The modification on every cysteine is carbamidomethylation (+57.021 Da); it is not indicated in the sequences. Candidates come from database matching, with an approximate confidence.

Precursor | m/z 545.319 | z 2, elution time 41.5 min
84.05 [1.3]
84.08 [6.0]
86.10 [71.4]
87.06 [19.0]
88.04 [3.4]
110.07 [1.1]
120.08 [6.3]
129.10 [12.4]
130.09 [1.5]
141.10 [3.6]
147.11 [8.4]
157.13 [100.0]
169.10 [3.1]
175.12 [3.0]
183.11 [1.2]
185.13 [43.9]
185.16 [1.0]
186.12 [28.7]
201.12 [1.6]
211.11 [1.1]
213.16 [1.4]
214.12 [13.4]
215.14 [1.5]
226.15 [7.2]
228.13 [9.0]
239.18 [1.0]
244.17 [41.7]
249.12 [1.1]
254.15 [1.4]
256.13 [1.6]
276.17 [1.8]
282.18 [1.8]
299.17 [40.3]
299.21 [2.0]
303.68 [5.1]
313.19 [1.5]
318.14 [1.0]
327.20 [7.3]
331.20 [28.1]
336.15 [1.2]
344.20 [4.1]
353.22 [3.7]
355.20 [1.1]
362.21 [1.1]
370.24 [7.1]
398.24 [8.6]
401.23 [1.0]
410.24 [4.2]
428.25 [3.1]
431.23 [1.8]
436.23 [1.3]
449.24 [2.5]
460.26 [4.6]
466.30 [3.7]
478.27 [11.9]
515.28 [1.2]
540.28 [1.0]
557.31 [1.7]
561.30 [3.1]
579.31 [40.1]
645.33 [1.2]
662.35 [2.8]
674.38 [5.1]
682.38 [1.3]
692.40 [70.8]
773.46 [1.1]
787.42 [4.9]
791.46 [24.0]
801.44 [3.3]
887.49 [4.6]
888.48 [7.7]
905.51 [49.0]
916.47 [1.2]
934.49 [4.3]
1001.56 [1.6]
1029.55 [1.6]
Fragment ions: 157.13 a2, 86.10 imm L/I, 692.40 y6, 905.51 y8, 185.13 b2, 244.17 y2, 299.17 b3, 579.31 y5, 186.12 int NV-CO, 331.20 y3, 791.46 y7, 87.06 imm N, 214.12 int NV, 129.10 y1-H2O, 478.27 y4, 228.13 int LN, 398.24 b4, 147.11 y1, 888.48 y8-NH3, 327.20 int LNV, 226.15 y2-H2O, 370.24 a4, 120.08 imm F, 84.08 imm K-NH3, 674.38 y6-H2O, 460.26 y4-H2O, 344.20 int LTF-H2O, 561.30 y5-H2O, 428.25 int NVLT, 449.24 int LTFS, 1001.56 y9-NH3, 130.09 y1-NH3, 313.19 y3-H2O, 215.14 int LT, 213.16 int VL, 336.15 int TFS, 249.12 int TF, 362.21 int LTF, 773.46 y7-H2O, 185.16 int VL-CO, 318.14 int TFS-H2O
Call: ALNVLTFSPK (prob. 0.99)
PTMs: none; Molecular formula: C51H84N12O14; Calculated mass: 1088.6230 Da; Explained intensity: 90%; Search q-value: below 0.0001; Source protein: Large ribosomal subunit protein uL22 (rplV, A0A081V0Y1); Position in protein: 32-41; Neutral mass: 1088.623 Da

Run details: Taxonomy: Burkholderia sp. H5.7(2011). Recorded for this sample: strain: SRS-46; genome: SAMN08567954; material: cells; treatment: untreated (no uranium); dose: 0 µM uranium; time: 1 day; medium: 4 M medium with 0.04% yeast extract. Digested with trypsin. The experiment used Q Exactive as its mass spectrometer.